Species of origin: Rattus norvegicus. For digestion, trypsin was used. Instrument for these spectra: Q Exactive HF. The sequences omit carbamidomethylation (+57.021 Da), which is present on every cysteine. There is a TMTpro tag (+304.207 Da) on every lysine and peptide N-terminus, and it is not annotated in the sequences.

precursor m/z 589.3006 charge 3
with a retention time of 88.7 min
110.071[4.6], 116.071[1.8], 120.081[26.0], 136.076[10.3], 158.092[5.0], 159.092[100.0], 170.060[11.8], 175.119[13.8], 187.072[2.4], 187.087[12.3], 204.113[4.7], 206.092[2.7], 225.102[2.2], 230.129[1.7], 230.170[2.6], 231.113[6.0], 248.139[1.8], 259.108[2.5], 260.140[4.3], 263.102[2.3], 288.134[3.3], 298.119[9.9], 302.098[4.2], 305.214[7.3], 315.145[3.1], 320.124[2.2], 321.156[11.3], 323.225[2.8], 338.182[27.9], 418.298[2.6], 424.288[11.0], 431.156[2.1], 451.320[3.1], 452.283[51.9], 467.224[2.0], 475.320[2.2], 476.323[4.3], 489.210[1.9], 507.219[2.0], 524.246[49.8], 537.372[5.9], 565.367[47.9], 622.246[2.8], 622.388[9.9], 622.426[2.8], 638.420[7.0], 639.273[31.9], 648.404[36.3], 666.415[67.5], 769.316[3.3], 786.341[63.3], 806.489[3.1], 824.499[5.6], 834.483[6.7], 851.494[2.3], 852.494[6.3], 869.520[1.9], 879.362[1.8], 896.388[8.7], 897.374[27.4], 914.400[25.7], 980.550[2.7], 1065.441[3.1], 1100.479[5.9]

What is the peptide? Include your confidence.
FLTWQFDGEYR - confident

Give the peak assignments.
F immonium: 120.081
Y immonium: 136.076
y1-17: 158.092
W immonium: 159.092
y1: 175.119
int GE: 187.072
int TW-28: 260.140
int FD: 263.102
int TW: 288.134
int DGE: 302.098
tag ion: 305.214
int WQ: 315.145
int FDG: 320.124
y2-17: 321.156
y2: 338.182
a1: 424.288
b1: 452.283
y3: 467.224
y4-17: 507.219
y4: 524.246
a2: 537.372
b2: 565.367
y5-17: 622.246
a3: 638.420
y5: 639.273
b3-18: 648.404
b3: 666.415
y6-17: 769.316
y6: 786.341
a4: 824.499
b4-18: 834.483
b4: 852.494
y7-18: 896.388
y7-17: 897.374
y7: 914.400
b5: 980.550
y8: 1100.479

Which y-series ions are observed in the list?
y1, y2, y3, y4, y5, y6, y7 and y8.